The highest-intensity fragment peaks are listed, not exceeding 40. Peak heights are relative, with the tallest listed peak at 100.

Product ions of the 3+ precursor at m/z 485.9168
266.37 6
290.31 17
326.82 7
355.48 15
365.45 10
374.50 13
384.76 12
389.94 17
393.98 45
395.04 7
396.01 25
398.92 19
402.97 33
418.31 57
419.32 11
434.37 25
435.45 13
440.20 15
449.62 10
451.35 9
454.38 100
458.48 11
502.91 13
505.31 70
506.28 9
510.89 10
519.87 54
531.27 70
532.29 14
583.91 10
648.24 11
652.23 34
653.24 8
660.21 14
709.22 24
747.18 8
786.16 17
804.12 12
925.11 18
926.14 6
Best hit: (itraq8)-EAFGSELQDR (secure)
Chemical formula: C55[13C]7H98N17[15N]O22
Monoisotopic mass: 1454.7308 Da
Precursor mass error: -1.5 ppm
Bond coverage: 8 of 9
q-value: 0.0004
Order not fixed by the main ion series: D9-R10
Annotation: 454.38 [b6-H2O++]; 505.31 [b2+]; 531.27 [y4+]; 418.31 [y3+]; 519.87 [b7++]; 652.23 [b3+]; 402.97 [y7++]; 434.37 [b1+]; 709.22 [b4+]; 398.92 [b5++]; 290.31 [y2+]; 660.21 [y5+]; 532.29 [y4+ iso1]; 502.91 [y9-H2O++]; 374.50 [y6++]; 419.32 [y3+ iso1]; 583.91 [b8++]; 510.89 [b7-H2O++]; 506.28 [b2+ iso1]; 747.18 [y6+]; 653.24 [b3+ iso1]; 326.82 [b3++]; 266.37 [y4++]

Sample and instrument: The material is from Rattus rattus. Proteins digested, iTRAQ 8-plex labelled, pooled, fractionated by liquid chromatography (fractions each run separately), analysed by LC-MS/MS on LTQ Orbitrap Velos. Proteins were proteolysed with trypsin. MS/MS on LTQ Orbitrap Velos, fragmentation by CID. Fragments were measured at unit resolution, so match them within 0.5 m/z.